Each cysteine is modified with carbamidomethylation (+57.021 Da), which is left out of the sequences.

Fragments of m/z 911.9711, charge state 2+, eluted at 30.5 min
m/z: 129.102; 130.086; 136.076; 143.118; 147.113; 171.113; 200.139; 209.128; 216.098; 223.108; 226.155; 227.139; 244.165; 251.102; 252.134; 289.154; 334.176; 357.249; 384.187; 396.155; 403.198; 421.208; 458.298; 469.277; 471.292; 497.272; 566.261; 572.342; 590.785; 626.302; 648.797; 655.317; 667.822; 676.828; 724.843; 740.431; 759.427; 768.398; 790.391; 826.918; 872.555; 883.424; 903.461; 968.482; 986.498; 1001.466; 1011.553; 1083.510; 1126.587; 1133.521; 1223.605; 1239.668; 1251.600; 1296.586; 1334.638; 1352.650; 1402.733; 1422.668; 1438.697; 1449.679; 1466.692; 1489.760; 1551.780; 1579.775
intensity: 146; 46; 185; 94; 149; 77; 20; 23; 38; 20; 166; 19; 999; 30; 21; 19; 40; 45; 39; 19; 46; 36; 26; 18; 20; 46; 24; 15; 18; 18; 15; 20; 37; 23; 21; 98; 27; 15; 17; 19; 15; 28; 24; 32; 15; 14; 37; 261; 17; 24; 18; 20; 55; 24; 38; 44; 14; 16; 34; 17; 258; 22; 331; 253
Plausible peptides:
* AVYSYLDRDPTANIPK: 0.65
* AVYSYLDRDPATNIPK: 0.30
The order of two neighbouring residues is in doubt.
Interpreted peaks, taking the likeliest candidate: 147.113 (y1), 244.165 (y2), 357.249 (y3), 471.292 (y4), 740.431 (y7), 1011.553 (y9), 1126.587 (y10), 1239.668 (y11), 1402.733 (y12), 1489.760 (y13), 826.918 (y14++), 171.113 (b2), 334.176 (b3), 421.208 (b4), 968.482 (b8), 1083.510 (b9), 590.785 (b10++), 1352.650 (b12), 676.828 (b12++), 1466.692 (b13), 1579.775 (b14), 790.391 (b14++), 129.102 (y1-H2O), 130.086 (y1-NH3), 226.155 (y2-H2O), 227.139 (y2-NH3), 497.272 (y9-H2O++), 403.198 (b4-H2O), 566.261 (b5-H2O), 1334.638 (b12-H2O), 667.822 (b12-H2O++), 724.843 (b13-H2O++), 143.118 (a2), 1438.697 (a13), 1551.780 (a14), 903.461 (parent-NH3++), 223.108 (int(YS-CO)), 251.102 (int(YS)), 384.187 (int(PTAN)), 136.076 (Y immonium)

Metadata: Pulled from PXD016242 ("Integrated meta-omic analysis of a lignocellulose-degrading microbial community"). Conditions of this sample: organism: SEM1b microbial consortium (Ruminiclostridium thermocellum, Coprothermobacter proteolyticus, Methanothermobacter thermautotrophicus and others); material: cells from culture; medium: spruce cellulose medium; time: 23 h. The sample was digested using trypsin. Fragmentation by HCD; spectra measured on Q Exactive.